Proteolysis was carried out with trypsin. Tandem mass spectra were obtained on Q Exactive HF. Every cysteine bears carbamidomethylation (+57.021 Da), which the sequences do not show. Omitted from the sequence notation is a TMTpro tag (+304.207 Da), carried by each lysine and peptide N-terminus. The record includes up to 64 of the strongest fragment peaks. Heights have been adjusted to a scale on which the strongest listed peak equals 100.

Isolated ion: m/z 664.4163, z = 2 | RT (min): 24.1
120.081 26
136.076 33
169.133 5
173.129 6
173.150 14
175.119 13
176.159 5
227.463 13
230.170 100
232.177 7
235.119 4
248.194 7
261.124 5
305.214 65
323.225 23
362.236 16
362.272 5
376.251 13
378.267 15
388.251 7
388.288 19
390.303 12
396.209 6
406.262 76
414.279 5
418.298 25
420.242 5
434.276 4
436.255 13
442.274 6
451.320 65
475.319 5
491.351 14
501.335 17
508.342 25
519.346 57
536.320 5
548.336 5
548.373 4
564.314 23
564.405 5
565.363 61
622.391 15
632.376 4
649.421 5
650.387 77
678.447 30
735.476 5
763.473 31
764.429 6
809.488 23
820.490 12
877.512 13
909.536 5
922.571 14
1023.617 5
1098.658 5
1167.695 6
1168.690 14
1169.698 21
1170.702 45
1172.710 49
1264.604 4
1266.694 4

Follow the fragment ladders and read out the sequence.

Neutral precursor mass: 1326.818 Da, from m/z 664.4163 at charge 2+.

y series, C-terminal end first, starting from the mass of water plus a proton (19.018):
y1 451.320: +432.302 = K(+304.21)
y2 508.342: +57.022 = G
y3 565.363: +57.021 = G
y4 678.447: +113.084 = L/I
y5 809.488: +131.041 = M
y6 922.571: +113.083 = L/I
Last y ion to whole peptide (MH+): 405.25 = T with the terminal +304.21

b ladder (N-terminus first), start = proton (1.007):
b1 406.262: +405.255 = T with the terminal +304.21
b2 519.346: +113.084 = L/I
b3 650.387: +131.041 = M
b4 763.473: +113.086 = L/I
b5 820.490: +57.017 = G
b6 877.512: +57.022 = G
From the end of the b ladder to the whole peptide (MH+, less water): 432.30 = K(+304.21)

Match = TIMIGGK, mass (calc.) = 1326.819 Da. Telling L from I takes more than these masses.

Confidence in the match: 99%
Assigned peaks: b3 (650.39) | b1 (406.26) | y1 (451.32) | tag ion (305.21) | y3 (565.36) | b2 (519.35) | b4 (763.47) | y4 (678.45) | y2 (508.34) | y5 (809.49) | b2-H2O (501.34) | a1 (378.27) | a3 (622.39) | y6 (922.57) | a2 (491.35) | b6 (877.51) | b5 (820.49) | a4 (735.48) | y3-NH3 (548.34) | b3-H2O (632.38)